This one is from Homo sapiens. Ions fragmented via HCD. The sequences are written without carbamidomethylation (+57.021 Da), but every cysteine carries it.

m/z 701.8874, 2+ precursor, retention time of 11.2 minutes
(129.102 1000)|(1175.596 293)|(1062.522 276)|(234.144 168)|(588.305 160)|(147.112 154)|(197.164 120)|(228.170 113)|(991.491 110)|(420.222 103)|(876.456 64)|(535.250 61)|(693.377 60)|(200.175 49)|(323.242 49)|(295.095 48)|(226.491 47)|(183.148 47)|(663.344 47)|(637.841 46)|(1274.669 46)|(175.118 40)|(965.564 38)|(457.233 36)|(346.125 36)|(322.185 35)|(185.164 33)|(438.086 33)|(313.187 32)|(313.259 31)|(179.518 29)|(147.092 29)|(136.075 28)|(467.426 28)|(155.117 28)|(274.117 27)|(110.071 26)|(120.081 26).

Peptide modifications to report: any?
No modifications to list.

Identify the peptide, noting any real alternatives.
{"KVIADNVKDWSK": "99%"}

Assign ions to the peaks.
y1 147.112 | y2 234.144 | y3 420.222 | y4 535.250 | y5 663.344 | y7 876.456 | y9 1062.522 | y10 1175.596 | y10^2 588.305 | y11 1274.669 | y11^2 637.841 | b2 228.170 | y1-H2O 129.102 | b3-H2O 323.242 | a2 200.175 | a3 313.259 | precursor-NH3^2 693.377 | internal WS 274.117

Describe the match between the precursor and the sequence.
-1.0 ppm, based on a calculated m/z of 701.8881.

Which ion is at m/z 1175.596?
Assignment for m/z 1175.596: y10, i.e. the last 10 residues (IADNVKDWSK), charge 1+.